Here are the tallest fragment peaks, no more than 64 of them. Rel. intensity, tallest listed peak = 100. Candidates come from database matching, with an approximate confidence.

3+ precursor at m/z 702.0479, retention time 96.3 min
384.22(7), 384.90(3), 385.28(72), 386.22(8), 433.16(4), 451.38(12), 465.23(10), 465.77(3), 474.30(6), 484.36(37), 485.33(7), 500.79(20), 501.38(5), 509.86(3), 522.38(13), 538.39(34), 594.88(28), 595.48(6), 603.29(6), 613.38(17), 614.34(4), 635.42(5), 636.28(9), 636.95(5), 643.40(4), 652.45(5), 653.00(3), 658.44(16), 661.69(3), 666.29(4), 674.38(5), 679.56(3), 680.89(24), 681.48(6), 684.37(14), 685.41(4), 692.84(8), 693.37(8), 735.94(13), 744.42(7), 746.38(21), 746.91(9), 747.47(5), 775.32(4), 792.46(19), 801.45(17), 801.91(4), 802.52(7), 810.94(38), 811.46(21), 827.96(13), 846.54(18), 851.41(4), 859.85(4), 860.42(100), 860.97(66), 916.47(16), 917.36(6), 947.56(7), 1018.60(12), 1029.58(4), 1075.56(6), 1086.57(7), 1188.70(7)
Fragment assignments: 385.28 [y3]; 386.22 [y3 isotope]; 484.36 [y4]; 485.33 [y4 isotope]; 538.39 [b8^2]; 594.88 [b9^2]; 613.38 [y5]; 614.34 [y5 isotope]; 643.40 [b10-H2O^2]; 652.45 [b10^2]; 679.56 [y13^2]; 680.89 [b11^2]; 744.42 [y6]; 746.38 [b12^2]; 801.45 [y7]; 801.91 [b13-H2O^2]; 810.94 [b13^2]; 846.54 [b5]; 851.41 [b14-H2O^2]; 860.42 [b14^2]; 916.47 [y8]; 917.36 [y8 isotope]; 947.56 [b6]; 1018.60 [b7]; 1029.58 [y9]; 1075.56 [b8]; 1086.57 [y10]; 1188.70 [b9]
Peptide call: [+304.2071]-LAEEVTAGLDGMEVPLR
Match confidence: secure, 99%
Modifications: a TMTpro tag on the N-terminus | Error: +0.6 ppm | Cleavages seen: 11 of 16 | Neutral mass: 2103.122 Da | Order not fixed by the main ion series: L1-E4, P15-R17

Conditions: This sample is of Streptomyces formicae origin. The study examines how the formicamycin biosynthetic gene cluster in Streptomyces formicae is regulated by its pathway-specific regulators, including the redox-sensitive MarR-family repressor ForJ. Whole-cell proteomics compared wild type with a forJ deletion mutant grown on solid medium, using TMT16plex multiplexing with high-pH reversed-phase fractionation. Protein digestion was performed with trypsin. Instrument: Orbitrap Eclipse (fragmentation by CID). Fragments were measured at unit resolution, so match them within 0.5 m/z.